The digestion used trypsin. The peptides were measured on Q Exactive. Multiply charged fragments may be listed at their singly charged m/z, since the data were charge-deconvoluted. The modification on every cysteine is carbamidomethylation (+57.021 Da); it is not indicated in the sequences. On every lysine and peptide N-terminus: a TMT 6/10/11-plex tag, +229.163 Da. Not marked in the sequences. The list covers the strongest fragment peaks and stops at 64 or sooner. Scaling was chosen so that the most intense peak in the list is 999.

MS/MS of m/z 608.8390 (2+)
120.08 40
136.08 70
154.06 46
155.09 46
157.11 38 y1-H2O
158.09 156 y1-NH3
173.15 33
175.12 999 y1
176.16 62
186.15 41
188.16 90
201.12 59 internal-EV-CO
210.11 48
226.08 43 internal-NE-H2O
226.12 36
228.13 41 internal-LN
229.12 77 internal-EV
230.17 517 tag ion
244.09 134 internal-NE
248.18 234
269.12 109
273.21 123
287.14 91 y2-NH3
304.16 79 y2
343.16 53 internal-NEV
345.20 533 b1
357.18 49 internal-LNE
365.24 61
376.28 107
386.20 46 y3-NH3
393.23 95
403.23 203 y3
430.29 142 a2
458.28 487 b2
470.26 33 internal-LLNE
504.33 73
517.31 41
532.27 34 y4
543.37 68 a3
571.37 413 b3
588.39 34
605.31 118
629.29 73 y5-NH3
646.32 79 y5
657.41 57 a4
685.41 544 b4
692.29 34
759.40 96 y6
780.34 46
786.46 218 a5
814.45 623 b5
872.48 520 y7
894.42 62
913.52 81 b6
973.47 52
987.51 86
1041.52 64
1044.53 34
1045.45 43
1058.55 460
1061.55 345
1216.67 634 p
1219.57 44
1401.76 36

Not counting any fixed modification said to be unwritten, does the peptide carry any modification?
Modifications to report: none.

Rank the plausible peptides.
{"DLLNEVER": "secure, 99%"}

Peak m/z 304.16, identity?
For m/z 304.16, the assignment is y2: the last 2 residues (ER), charge 1+.

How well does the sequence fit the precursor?
The m/z should be 608.8404 in theory, so the error is -2.3 ppm.